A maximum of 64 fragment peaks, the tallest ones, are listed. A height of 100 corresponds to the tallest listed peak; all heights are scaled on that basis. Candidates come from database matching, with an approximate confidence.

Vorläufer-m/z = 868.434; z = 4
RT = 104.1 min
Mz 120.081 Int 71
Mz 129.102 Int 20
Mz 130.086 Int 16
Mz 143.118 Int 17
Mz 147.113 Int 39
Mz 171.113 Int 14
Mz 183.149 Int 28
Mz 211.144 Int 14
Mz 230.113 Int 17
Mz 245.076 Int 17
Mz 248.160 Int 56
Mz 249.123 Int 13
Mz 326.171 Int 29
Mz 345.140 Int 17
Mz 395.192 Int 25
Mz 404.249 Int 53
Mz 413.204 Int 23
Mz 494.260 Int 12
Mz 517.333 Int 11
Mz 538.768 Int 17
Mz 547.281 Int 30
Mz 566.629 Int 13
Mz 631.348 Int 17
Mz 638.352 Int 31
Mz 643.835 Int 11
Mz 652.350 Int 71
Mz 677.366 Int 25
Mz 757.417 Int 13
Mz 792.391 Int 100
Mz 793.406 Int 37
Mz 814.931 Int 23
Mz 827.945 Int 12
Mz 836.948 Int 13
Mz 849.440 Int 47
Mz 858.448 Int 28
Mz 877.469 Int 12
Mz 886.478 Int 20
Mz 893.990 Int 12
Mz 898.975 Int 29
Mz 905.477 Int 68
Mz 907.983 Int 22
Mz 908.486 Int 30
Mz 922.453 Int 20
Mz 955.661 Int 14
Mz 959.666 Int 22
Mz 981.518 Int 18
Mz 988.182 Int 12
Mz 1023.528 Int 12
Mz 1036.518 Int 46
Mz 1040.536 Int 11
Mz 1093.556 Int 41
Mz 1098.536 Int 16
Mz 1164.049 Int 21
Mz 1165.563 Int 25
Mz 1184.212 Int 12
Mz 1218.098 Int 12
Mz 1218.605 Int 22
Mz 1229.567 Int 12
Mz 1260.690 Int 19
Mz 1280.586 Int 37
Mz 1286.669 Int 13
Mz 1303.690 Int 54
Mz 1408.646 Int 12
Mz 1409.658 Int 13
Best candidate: WAREHLEK(carb)PIPIDSVFTQDEMIDC(cam)IGVTK
Assignment confidence: good, 90%
Modified residues: carbamylation on K8 and carbamidomethylation on C24 | Chemical formula: C153H240N40O48S2 | Intensity explained: 81% | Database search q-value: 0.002 | Protein: 60S ribosomal protein L3 (LOC113506956, A0A7E5WYP5) | Protein positions: 196-224
Fragment annotation: 120.081 = imm F, 129.102 = y1-H2O, 130.086 = y1-NH3, 143.118 = int IG-CO, 147.113 = y1, 171.113 = int IG, 183.149 = int PI-CO, 211.144 = int PI, 230.113 = int TQ, 245.076 = int DE, 248.160 = y2, 249.123 = int FT, 326.171 = int PID, 345.140 = int TQD, 404.249 = y4, 413.204 = int PIDS, 517.333 = y5, 538.768 = b8-NH3 2+, 547.281 = b8 2+, 643.835 = b10-NH3 2+, 652.350 = b10 2+, 677.366 = y6, 757.417 = b12 2+, 792.391 = y7, 793.406 = b6, 814.931 = b13 2+, 849.440 = b14-H2O 2+, 858.448 = b14 2+, 898.975 = b15-H2O 2+, 905.477 = y8, 907.983 = b15 2+, 908.486 = b15 2+ isotope, 922.453 = b7, 981.518 = b16 2+, 1023.528 = b17-NH3 2+, 1036.518 = y9, 1093.556 = b8, 1165.563 = y10, 1218.098 = b20 2+, 1218.605 = b20 2+ isotope, 1280.586 = y11, 1286.669 = b10-NH3, 1303.690 = b10, 1408.646 = y12, 1409.658 = y12 isotope

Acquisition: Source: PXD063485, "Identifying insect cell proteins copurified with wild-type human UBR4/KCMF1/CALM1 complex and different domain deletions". Source organism: Trichoplusia ni. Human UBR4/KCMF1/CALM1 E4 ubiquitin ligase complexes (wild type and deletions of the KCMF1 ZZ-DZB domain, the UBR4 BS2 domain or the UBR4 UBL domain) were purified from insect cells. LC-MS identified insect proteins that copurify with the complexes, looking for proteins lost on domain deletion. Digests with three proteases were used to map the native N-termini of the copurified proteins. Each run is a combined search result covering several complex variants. Recorded for this sample: strain: High Five cells; material: purified recombinant human UBR4/KCMF1/CALM1 complex with copurified insect proteins; extract: HisTrap affinity and size-exclusion purification. Digested with trypsin. Fragmentation was carried out by HCD, with Orbitrap Exploris 480 as the instrument.